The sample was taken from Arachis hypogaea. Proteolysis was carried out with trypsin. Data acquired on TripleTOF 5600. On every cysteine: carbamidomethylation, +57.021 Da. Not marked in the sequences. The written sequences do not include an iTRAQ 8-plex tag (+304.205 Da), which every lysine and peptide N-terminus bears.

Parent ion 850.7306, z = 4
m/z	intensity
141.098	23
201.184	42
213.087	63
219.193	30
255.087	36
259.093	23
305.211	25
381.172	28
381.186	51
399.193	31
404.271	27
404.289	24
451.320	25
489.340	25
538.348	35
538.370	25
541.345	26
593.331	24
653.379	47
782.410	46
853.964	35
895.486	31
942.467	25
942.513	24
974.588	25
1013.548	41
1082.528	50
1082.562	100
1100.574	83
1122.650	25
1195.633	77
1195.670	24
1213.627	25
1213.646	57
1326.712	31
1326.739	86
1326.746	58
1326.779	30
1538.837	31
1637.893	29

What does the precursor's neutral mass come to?
3398.893 Da, where the mass equals 4 times (m/z − 1.00728).

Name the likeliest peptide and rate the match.
1) VHQTGDASILPDVSVELLVNLIEDSK - 0.99

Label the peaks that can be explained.
213.087 (PD internal); 399.193 (PDVS internal); 404.289 (b1); 451.320 (y1); 538.348 (y2); 541.345 (b2); 653.379 (y3); 782.410 (y4); 853.964 (b14-H2O++); 895.486 (y5); 942.513 (b6); 1013.548 (b7); 1082.562 (b8-H2O); 1100.574 (b8); 1122.650 (y7); 1195.633 (b9-H2O); 1213.646 (b9); 1326.739 (b10); 1538.837 (b12); 1637.893 (b13)

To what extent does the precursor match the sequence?
m/z calculated: 850.7262. Resulting error: +5.1 ppm.

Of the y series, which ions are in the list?
y1, y2, y3, y4, y5 and y7.

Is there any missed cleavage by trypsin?
Missed sites: 0.

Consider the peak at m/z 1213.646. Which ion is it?
It is b9 at m/z 1213.646: the first 9 residues (VHQTGDASI), charge 1+.